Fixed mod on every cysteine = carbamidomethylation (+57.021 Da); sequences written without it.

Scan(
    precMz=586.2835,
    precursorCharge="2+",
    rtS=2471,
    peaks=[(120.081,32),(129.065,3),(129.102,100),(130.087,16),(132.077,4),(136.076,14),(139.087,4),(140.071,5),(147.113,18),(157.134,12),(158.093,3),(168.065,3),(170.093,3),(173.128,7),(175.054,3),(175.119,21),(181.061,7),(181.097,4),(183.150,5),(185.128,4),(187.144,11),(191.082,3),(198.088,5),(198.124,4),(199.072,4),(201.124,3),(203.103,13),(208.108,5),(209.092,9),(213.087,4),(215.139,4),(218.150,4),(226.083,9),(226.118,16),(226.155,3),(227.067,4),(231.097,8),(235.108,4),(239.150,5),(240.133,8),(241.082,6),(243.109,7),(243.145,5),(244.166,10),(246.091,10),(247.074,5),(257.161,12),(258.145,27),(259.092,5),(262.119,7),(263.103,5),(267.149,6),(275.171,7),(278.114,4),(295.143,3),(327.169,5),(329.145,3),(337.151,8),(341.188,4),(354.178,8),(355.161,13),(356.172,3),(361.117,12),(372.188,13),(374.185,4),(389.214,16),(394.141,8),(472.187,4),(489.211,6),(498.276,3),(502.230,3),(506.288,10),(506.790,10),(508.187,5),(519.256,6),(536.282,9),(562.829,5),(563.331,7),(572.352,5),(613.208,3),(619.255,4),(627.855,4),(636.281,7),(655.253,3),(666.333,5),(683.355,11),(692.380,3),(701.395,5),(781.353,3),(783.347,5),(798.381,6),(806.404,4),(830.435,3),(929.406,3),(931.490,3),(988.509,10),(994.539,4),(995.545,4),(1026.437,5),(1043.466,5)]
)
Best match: KNMDFFNQK
Match confidence: 99%
Runners-up: none close
Mods: none; Molecular formula: C52H78N14O15S; Calculated monoisotopic mass: 1170.5492 Da; Precursor error: +2.8 ppm; Intensity explained: 48%; Cleavages seen: 8 of 8; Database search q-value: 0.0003; Protein: Antigen, putative (TDE_2699, Q73J77); Location: 144-152; Protein's organism: Treponema denticola; Stretches of unproven order: none
Peak assignments: 120.08 is F immonium, 129.10 is y1-H2O, 130.09 is y1-NH3, 147.11 is y1, 226.12 is b2-NH3, 243.15 is b2, 257.16 is y2-H2O, 258.15 is y2-NH3, 275.17 is y2, 356.17 is b3-H2O, 361.12 is internal-NMD, 372.19 is y3-NH3, 374.19 is b3, 389.21 is y3, 394.14 is internal-MDF, 472.19 is b4-NH3, 489.21 is b4, 508.19 is internal-NMDF, 519.26 is y4-NH3, 536.28 is y4, 619.26 is b5-NH3, 636.28 is b5, 666.33 is y5-NH3, 683.36 is y5, 781.35 is y6-NH3, 783.35 is b6, 798.38 is y6, 929.41 is y7, 1026.44 is y8-NH3, 1043.47 is y8
Another precursor seems to contribute: ALGTEEQGIVR [z=2] - 175.12 is y1, 185.13 is b2, 572.35 is y5, 701.40 is y6, 830.44 is y7, 931.49 is y8, 988.51 is y9

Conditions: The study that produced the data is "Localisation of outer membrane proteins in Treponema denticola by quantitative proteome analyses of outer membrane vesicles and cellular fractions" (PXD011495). Derived from Treponema denticola ATCC 35405. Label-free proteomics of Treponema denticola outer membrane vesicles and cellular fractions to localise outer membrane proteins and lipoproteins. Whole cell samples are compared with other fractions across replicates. Sample details: strain: ATCC 35405. The digest was prepared with trypsin. How were the spectra acquired? On Q Exactive, using HCD.